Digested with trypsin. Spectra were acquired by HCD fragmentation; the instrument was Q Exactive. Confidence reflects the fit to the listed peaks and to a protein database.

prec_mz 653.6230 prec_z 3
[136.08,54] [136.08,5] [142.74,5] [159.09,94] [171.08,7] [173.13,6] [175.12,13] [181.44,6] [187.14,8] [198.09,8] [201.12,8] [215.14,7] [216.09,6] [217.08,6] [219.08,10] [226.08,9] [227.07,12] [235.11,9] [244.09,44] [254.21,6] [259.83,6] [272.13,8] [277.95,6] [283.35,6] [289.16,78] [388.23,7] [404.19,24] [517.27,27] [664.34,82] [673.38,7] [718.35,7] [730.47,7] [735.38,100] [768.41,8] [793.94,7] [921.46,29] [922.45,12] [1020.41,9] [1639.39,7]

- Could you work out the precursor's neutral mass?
  1957.847 Da, obtained as 3 × (m/z − 1.00728).

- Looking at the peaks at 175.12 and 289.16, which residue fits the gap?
  Measured gap 114.04 versus residue mass 114.04: a match to asparagine (N).

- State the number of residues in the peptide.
  Residue count: 16.

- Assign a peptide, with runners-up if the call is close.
  DQSEDFTNTWAFLDNR, probability 99%

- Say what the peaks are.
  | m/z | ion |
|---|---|
| 175.12 | y(1) |
| 289.16 | y(2) |
| 404.19 | y(3) |
| 517.27 | y(4) |
| 664.34 | y(5) |
| 735.38 | y(6) |
| 921.46 | y(7) |
| 244.09 | b(2) |
| 272.13 | y(2)-NH3 |
| 718.35 | y(6)-NH3 |
| 226.08 | b(2)-H2O |
| 227.07 | b(2)-NH3 |
| 216.09 | a(2) |
| 217.08 | SE internal |
| 159.09 | imm. W |

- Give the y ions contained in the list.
  y1, y2, y3, y4, y5, y6 and y7.

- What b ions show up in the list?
  b2.

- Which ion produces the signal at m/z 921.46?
  The peak at m/z 921.46 comes from y(7), that is, the last 7 residues (WAFLDNR), charge 1+.